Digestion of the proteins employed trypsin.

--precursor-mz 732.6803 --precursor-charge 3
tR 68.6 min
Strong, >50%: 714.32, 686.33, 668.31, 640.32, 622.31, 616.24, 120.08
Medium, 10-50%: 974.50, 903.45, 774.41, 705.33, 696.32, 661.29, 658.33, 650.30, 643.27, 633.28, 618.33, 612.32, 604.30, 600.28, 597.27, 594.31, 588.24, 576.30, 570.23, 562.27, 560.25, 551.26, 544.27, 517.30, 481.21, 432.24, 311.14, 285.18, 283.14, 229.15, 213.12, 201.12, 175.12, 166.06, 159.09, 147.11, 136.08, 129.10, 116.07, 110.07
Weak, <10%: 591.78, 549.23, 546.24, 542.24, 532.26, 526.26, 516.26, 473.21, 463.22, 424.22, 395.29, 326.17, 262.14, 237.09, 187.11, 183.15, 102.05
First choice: FYISYADNTFAEGVWGIDK [high, 99%]
Formula: C104H142N22O31; Theoretical neutral mass: 2195.0211 Da; Explained intensity: 26%; Bonds covered: 8 of 18; Measured neutral mass: 2195.019 Da; Residues the ladder does not order: F1-Y2, S4-F10, G13-W15, G16-I17
What each peak is: 120.08 -> F immonium, 136.08 -> Y immonium, 974.50 -> y9, 283.14 -> a2, 129.10 -> y1-H2O, 311.14 -> b2, 774.41 -> y7, 903.45 -> y8, 147.11 -> y1, 159.09 -> W immonium, 432.24 -> y4, 102.05 -> E immonium, 424.22 -> b3, 262.14 -> y2